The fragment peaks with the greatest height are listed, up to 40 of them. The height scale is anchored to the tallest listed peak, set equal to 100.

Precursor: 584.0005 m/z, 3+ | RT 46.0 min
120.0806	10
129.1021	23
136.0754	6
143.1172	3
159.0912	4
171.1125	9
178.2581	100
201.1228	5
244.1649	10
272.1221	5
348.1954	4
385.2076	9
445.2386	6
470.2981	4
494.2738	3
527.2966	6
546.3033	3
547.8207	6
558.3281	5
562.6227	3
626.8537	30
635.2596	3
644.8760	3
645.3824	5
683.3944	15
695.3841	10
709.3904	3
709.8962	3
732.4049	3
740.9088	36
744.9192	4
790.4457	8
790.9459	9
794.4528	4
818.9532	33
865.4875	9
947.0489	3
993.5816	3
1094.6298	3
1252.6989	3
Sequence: LGVDISATKAVHISNPK
Probability: 99%
Molecular formula: C77H132N22O24; Calculated mass: 1748.9785 Da; Precursor error: +0.7 ppm; Matched intensity: 63%; Backbone bonds with an ion: 13 of 16; Precursor neutral mass: 1748.980 Da; Order not shown by the fragments: S6-A7, S14-N15, P16-K17
Explained peaks: {"129.10": "y1-H2O", "143.12": "a2", "171.11": "b2", "201.12": "int IS", "244.16": "y2", "272.12": "int GVD", "348.20": "y6++", "385.21": "b4", "445.24": "y4", "494.27": "y14+++", "527.30": "y15+++", "546.30": "y16+++", "547.82": "y10++", "558.33": "y5", "626.85": "y12++", "683.39": "y13++", "695.38": "y6", "740.91": "y14++", "790.45": "y15++", "790.95": "y15++ M+1", "794.45": "y7", "818.95": "y16++", "865.49": "y8", "993.58": "y9", "1094.63": "y10", "1252.70": "y12"}

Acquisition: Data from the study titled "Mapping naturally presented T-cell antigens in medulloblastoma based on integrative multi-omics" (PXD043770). Taxon: Homo sapiens. Recorded for this sample: material: brain tumor tissue; clinical group: medulloblastoma; extract: HLA class II immunoprecipitation (Tü39 and L243). These peptides were analyzed without prior protease digestion. The fragmentation method was HCD, and the measurements were made on Orbitrap Fusion Lumos.